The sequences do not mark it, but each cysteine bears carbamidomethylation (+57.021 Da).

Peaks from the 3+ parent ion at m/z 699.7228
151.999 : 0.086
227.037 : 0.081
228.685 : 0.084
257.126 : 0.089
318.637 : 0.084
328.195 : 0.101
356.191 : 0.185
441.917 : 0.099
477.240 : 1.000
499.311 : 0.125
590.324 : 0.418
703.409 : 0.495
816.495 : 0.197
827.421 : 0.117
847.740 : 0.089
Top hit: AANVVLDEIEQVILIGGSTR [0.90]
Modifications: none | Observed mass: 2096.147 Da | Residues whose order the peaks leave open: A1-N3, V5-V12, G16-R20
Fragment matches:
m/z 257.13: b3
m/z 328.20: a4
m/z 356.19: b4
m/z 477.24: y5
m/z 590.32: y6
m/z 703.41: y7
m/z 816.50: y8

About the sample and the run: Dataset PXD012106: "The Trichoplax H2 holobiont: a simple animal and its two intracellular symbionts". Biological source: Trichoplax sp. H2. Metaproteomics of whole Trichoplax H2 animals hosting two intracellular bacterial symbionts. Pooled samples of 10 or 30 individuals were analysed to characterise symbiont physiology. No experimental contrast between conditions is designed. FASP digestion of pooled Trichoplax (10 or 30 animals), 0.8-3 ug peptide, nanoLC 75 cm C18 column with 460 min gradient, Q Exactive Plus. Conditions of this sample: material: whole animals. The proteins were cleaved with trypsin. Dissociation method: HCD.